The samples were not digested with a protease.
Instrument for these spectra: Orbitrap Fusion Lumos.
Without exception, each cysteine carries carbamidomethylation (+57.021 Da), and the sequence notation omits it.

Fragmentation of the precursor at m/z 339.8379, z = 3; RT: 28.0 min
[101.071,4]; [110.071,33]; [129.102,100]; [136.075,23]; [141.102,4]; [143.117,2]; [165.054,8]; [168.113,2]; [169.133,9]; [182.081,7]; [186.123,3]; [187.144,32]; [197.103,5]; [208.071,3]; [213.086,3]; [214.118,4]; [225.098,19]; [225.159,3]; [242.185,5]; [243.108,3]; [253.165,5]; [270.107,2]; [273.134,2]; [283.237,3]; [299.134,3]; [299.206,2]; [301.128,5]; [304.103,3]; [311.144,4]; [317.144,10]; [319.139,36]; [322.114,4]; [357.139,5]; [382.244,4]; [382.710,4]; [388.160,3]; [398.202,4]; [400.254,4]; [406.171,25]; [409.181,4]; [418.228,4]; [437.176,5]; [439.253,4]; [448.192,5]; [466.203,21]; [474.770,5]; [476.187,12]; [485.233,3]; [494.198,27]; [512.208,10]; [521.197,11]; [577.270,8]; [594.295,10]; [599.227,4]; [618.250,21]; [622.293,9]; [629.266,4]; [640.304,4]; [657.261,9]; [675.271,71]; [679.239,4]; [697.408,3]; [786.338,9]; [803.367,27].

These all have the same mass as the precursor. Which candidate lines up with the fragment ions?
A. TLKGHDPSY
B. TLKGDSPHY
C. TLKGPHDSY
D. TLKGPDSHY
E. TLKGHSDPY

Option D: TLKGPDSHY. Ion matches (b and y): 5 for A, 6 for B, 6 for C, 8 for D and 5 for E.

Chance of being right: 99%
Peak annotations: 182.081 (y1) | 319.139 (y2) | 406.171 (y3) | 521.197 (y4) | 618.250 (y5) | 675.271 (y6) | 803.367 (y7) | 400.254 (b4) | 301.128 (y2-H2O) | 388.160 (y3-H2O) | 657.261 (y6-H2O) | 786.338 (y7-NH3) | 382.244 (b4-H2O) | 187.144 (a2) | 186.123 (int KG) | 197.103 (int SH-CO) | 213.086 (int PD) | 225.098 (int SH) | 242.185 (int LK) | 270.107 (int GPD) | 299.206 (int LKG) | 357.139 (int GPDS) | 398.202 (int KGPD) | 437.176 (int PDSH) | 110.071 (imm. H) | 136.075 (imm. Y)